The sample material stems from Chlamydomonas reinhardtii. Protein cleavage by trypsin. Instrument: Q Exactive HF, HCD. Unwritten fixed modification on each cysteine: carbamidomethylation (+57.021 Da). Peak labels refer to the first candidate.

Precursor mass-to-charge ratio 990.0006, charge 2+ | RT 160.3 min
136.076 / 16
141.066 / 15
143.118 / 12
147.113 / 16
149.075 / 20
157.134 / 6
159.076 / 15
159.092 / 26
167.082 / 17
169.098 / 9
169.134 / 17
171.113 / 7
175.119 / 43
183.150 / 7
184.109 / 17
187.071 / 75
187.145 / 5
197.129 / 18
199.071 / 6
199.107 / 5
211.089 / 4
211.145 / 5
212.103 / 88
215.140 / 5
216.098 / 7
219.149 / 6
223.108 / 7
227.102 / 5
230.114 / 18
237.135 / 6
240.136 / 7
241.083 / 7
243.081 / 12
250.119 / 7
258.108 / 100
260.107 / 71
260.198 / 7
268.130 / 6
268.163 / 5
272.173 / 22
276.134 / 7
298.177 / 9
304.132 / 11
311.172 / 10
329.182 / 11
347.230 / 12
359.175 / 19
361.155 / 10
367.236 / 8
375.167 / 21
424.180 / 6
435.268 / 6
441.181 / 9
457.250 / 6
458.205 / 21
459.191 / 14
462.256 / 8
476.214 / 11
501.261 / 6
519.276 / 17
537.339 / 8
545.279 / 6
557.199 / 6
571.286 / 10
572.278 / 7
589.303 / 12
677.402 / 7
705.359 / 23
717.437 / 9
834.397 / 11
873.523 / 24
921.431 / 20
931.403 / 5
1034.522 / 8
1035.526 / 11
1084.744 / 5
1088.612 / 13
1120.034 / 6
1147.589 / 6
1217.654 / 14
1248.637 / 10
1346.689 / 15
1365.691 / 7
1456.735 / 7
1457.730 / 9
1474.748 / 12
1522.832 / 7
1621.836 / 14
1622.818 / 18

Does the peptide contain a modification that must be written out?
No, there is none to report.

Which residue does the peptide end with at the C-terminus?
K, that is, lysine.

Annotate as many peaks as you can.
147.113 = y1+ +K | 260.198 = y2+ +L | 347.230 = y3+ +S | 462.256 = y4+ +D | 519.276 = y5+ +G | 705.359 = y6+ +W | 834.397 = y7+ +E | 921.431 = y8+ +S | 1034.522 = y9+ +I | 1147.589 = y10+ +L | 1248.637 = y11+ +T | 1622.818 = y14+ +PNY | 187.071 = b2+ +AD | 258.108 = b3+ +A | 501.261 = y5-H2O+ | 159.076 = a2+ | 230.114 = a3+ | 268.163 = internal AVP | 311.172 = internal VPN | 375.167 = internal PNY | 476.214 = internal PNYT | 136.076 = Imm-Y | 159.092 = Imm-W

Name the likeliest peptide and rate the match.
1. ADAVPNYTLISEWGDSLK, probability 99%

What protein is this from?
Flagellar associated protein (CHLRE_16g654150v5, A0A2K3CT22), residues 265 to 282.

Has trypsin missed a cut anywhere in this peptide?
None.

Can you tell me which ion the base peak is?
The ion b3+ accounts for m/z 258.108: the first 3 residues (ADA), charge 1+.